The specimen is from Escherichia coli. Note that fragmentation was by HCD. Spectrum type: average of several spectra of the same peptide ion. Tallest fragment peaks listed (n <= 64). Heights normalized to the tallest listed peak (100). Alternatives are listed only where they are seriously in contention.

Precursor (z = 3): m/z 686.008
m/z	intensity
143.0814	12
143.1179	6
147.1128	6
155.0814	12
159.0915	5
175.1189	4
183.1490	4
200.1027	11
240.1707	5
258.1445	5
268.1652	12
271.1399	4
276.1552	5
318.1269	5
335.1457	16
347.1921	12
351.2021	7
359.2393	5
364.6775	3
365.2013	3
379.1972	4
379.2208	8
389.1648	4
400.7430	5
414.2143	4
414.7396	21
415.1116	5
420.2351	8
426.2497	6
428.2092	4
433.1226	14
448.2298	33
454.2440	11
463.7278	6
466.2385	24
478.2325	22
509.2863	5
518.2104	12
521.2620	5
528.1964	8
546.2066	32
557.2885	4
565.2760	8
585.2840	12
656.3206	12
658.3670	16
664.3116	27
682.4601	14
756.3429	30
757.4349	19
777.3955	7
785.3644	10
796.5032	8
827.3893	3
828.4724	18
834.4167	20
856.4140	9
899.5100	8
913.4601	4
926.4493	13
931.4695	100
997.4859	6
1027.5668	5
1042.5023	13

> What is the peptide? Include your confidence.
SQH[Phospho]LPLVAAQPGIWMAEK
Match confidence: 99%
Not ruled out: -

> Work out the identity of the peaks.
AA internal 143.08
y1+ 147.11
PG internal 155.08
immonium W 159.09
AQ internal 200.10
y2-H2O+ 258.14
PGI internal 268.17
AAQ internal 271.14
y2+ 276.16
WM internal 318.13
y3+ 347.19
WMA internal 389.16
b3-H2O+ 415.11
b7++ 428.21
b3+ 433.12
PGIW internal 454.24
b8++ 463.73
y8++ 466.24
y4+ 478.23
a4+ 518.21
y9-H2O++ 521.26
b4-H2O+ 528.20
b4+ 546.21
PGIWM internal 585.28
PGIWMA internal 656.32
y5+ 664.31
b6+ 756.34
y6+ 777.40
y7+ 834.42
y8-H2O+ 913.46
b8+ 926.45
y8+ 931.47
b9+ 997.49
y9-NH3+ 1042.50

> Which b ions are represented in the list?
b3, b4, b6, b7, b8 and b9.

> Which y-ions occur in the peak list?
y1, y2, y3, y4, y5, y6, y7 and y8.

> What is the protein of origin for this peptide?
Enterobactin synthase component F (entF, P11454), residues 2 to 19.